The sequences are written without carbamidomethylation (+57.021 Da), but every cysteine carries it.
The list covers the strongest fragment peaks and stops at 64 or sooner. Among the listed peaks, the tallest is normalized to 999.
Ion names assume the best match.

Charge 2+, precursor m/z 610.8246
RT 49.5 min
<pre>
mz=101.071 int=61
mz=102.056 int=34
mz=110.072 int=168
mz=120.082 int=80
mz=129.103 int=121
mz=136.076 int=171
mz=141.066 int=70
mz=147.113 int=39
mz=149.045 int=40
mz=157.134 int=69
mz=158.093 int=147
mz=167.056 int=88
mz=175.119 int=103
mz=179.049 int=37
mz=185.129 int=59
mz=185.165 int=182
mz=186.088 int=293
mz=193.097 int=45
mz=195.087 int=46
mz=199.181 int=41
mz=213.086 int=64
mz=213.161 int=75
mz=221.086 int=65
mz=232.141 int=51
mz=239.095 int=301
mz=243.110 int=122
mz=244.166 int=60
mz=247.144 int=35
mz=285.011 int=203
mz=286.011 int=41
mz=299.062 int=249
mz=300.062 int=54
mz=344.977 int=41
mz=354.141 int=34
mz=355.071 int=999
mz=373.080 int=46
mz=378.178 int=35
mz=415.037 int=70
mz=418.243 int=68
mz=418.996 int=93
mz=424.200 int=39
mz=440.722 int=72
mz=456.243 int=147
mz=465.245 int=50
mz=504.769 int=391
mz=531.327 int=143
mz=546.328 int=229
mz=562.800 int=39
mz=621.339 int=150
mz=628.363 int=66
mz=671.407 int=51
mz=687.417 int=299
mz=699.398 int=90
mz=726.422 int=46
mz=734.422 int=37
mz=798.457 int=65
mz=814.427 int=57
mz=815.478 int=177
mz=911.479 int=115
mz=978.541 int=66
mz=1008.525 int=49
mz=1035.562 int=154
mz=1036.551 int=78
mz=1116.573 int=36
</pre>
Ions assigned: 101.071 immonium Q, 136.076 immonium Y, 158.093 a2, 175.119 y1, 186.088 b2, 232.141 y2, 243.110 b3, 418.243 y4, 531.327 y5, 687.417 y7, 798.457 y8-NH3, 815.478 y8, 978.541 y9, 1035.562 y10
Call: NAGYQGVLSVGR (confident)
Modifications: none; Calculated monoisotopic mass: 1219.6309 Da; Precursor mass error: +3.0 ppm; Explained intensity: 27%; Bonds covered: 8 of 11; Measured neutral mass: 1219.635 Da; Order not shown by the fragments: N1-A2, G6-V7, S9-V10

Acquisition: The sample was digested using trypsin. The instrument was Q Exactive HF, and the fragmentation method was HCD.